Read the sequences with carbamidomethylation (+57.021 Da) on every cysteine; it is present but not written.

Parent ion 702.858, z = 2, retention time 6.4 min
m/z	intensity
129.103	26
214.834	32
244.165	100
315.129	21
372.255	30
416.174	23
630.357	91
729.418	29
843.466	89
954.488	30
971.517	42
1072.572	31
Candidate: SGSTTQNVGNSKPK [99%]
Modifications: none | Molecular formula: C56H97N19O23 | Calculated mass: 1403.7005 Da | Matched intensity: 94% | Bonds covered: 7 of 13 | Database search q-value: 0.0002 | Protein: Large ribosomal subunit protein bL27m (100113994, A0A7M7QW26) | Position in protein: 37-50 | Organism: Nasonia vitripennis | Neutral mass: 1403.701 Da | Order not shown by the fragments: S1-T4, G9-S11, P13-K14
Explained peaks:
  244.165 y2
  630.357 y6
  843.466 y8
  971.517 y9
  1072.572 y10
  372.255 y3
  954.488 y9-17
  729.418 y7
  129.103 y1-18
  416.174 b5-18
  315.129 b4-18

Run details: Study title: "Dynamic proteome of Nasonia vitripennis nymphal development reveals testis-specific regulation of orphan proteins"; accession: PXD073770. Organism: Nasonia vitripennis. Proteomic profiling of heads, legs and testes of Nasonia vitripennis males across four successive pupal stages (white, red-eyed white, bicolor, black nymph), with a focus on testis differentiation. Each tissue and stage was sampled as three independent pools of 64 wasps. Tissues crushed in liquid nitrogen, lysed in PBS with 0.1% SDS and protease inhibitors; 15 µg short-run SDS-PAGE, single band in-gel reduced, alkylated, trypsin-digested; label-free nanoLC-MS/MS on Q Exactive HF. The sample was digested using trypsin. Mass spectrometer used: Q Exactive HF.